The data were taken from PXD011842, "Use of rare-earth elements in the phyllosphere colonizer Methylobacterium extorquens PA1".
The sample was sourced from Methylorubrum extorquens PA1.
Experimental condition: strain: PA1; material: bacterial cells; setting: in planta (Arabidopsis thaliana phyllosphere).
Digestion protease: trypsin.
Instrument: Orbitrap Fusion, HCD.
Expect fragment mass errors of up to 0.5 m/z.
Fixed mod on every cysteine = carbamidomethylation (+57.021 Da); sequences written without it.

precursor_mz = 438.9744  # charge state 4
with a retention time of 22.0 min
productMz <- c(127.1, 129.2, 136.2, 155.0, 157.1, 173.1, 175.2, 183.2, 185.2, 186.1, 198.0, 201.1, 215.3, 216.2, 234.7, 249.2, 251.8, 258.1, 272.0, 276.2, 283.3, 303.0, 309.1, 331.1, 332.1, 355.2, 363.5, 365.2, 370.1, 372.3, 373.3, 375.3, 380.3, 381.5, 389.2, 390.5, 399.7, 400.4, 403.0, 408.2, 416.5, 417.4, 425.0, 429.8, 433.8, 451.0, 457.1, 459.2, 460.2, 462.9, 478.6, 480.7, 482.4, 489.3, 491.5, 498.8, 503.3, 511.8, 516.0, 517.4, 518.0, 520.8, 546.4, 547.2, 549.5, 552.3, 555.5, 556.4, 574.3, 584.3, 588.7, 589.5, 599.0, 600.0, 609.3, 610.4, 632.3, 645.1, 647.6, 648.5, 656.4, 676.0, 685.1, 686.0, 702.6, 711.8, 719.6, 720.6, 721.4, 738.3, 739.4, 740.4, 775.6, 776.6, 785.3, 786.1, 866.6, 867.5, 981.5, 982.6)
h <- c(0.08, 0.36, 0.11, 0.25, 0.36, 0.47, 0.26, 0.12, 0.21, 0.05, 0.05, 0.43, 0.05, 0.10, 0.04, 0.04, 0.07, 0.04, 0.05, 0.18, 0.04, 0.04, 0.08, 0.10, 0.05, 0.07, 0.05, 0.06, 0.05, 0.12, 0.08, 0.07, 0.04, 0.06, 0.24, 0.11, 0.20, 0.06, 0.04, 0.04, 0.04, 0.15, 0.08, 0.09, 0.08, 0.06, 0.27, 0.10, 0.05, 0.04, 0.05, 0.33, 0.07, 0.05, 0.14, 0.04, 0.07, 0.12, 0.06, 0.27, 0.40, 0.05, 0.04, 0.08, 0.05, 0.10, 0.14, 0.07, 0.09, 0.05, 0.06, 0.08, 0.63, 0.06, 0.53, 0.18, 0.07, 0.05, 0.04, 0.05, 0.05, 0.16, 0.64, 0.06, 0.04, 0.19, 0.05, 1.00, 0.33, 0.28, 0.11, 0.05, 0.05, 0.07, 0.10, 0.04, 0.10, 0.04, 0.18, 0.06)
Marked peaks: 175.2 is y1 | 276.2 is y2 | 389.2 is y3 | 552.3 is y4 | 609.3 is y5 | 738.3 is y6 | 866.6 is y7 | 981.5 is y8 | 491.5 is y8++ | 555.5 is y9++ | 599.0 is y10++ | 399.7 is y10+++ | 656.4 is y11++ | 685.1 is y12++ | 457.1 is y12+++ | 720.6 is y13++ | 480.7 is y13+++ | 785.3 is y14++ | 185.2 is b2 | 372.3 is y3-NH3 | 676.0 is y12-H2O++ | 157.1 is a2 or y1-H2O | 136.2 is imm Y | 610.4 is y5 13C | 867.5 is y7 13C | 982.6 is y8 13C
Assignment: LAEAGDSKDKEGYLTR
Confidence: 99%
Other candidates: none in contention
Modifications: none; Molecular formula: C74H121N21O28; Calculated monoisotopic mass: 1751.8690 Da; Mass error: -0.3 ppm; Intensity explained: 49%; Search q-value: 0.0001